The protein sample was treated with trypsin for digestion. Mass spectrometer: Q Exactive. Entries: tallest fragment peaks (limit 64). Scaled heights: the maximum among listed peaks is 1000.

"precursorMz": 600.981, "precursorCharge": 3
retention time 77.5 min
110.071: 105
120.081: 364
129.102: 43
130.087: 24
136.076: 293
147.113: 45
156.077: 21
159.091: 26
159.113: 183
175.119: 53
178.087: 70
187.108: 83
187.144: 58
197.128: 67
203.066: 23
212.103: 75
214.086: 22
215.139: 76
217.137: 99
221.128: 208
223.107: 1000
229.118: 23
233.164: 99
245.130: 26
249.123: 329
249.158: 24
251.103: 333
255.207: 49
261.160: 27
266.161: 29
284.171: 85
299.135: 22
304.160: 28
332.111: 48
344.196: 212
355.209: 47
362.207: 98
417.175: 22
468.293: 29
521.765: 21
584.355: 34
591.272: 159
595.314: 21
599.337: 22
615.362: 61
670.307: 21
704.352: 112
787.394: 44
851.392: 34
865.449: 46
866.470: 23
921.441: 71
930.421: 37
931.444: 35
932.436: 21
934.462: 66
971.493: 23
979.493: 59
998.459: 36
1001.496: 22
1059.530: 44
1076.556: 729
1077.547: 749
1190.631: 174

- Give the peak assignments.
  147.11 (y_1 +K), 284.17 (y_2 +H), 355.21 (y_3 +A), 468.29 (y_4 +I), 615.36 (y_5 +F), 865.45 (y_7 +SY), 979.49 (y_8 +N), 1076.56 (y_9 +P), 595.31 (y_10(2+) +L), 251.10 (b_2 +SY), 129.10 (y_1-H2O), 130.09 (y_1-NH3), 266.16 (y_2-H2O), 1059.53 (y_9-NH3), 223.11 (a_2), 187.14 (internal IT-CO), 197.13 (internal IT-H2O), 212.10 (internal PN), 215.14 (internal IT), 221.13 (internal TF-CO), 233.16 (internal FL-CO), 249.12 (internal TF), 261.16 (internal FL), 299.14 (internal PNS), 344.20 (internal ITF-H2O), 362.21 (internal ITF), 110.07 (immonium H), 120.08 (immonium F), 136.08 (immonium Y)

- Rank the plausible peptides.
  SYITFLPNSYFIAHK (prob. 0.99)